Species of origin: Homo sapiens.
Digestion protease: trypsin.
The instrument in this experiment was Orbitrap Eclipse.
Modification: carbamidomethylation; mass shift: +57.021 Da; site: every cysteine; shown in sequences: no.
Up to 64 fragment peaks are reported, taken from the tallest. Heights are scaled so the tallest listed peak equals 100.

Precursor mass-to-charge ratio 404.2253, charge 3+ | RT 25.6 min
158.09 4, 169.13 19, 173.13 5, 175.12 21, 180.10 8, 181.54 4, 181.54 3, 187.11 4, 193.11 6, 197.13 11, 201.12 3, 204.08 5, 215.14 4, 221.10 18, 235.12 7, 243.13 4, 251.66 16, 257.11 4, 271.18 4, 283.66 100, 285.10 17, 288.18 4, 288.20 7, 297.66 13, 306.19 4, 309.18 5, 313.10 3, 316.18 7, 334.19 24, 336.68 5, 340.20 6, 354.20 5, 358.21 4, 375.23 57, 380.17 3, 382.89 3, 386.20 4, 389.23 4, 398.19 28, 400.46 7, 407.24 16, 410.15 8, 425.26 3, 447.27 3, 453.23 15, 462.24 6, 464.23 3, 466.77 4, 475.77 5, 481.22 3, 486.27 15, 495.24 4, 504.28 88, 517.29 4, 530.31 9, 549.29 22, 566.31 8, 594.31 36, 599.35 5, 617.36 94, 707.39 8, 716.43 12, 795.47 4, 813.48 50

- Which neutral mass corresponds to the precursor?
  The expression (m/z − 1.00728) × 3 evaluates to 1209.654 Da.

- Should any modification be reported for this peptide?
  Yes. Mods: oxidation on M2.

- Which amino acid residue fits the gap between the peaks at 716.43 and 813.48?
  That is a gap of 97.05, so it matches proline (P) (residue mass 97.05).

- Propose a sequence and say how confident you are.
  LM[Oxidation]HPVLESLR
Match confidence: 99%
Alternatives: none close

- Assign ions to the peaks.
  y1-NH3 158.09
internal SL-CO 173.13
y1 175.12
b2-CH4SO 197.13
internal SL 201.12
internal LE-CO 215.14
internal HP 235.12
internal LE 243.13
internal M[Oxidation]H-CO 257.11
y2-NH3 271.18
internal M[Oxidation]H 285.10
y2 288.20
b5++ 297.66
y5++ 309.18
b3-CH4SO 334.19
b6++ 354.20
y3-NH3 358.21
y3 375.23
b3-H2O 380.17
precursor-CH4SO+++ 382.89
b3 398.19
y7++ 407.24
internal HPVL 447.27
b8-H2O++ 453.23
b8++ 462.24
y8-H2O++ 466.77
y8++ 475.77
internal M[Oxidation]HPV 481.22
y4-H2O 486.27
b4 495.24
y4 504.28
y9-CH4SO++ 517.29
b5-CH4SO 530.31
y9++ 549.29
a5 566.31
b5 594.31
y5-H2O 599.35
y5 617.36
b6 707.39
y6 716.43
y7-H2O 795.47
y7 813.48

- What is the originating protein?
  26S proteasome non-ATPase regulatory subunit 13 (PSMD13, Q9UNM6), residues 217 to 226.

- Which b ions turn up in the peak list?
  b3, b4, b5, b6 and b8.

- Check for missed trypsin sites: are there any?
  No site was missed.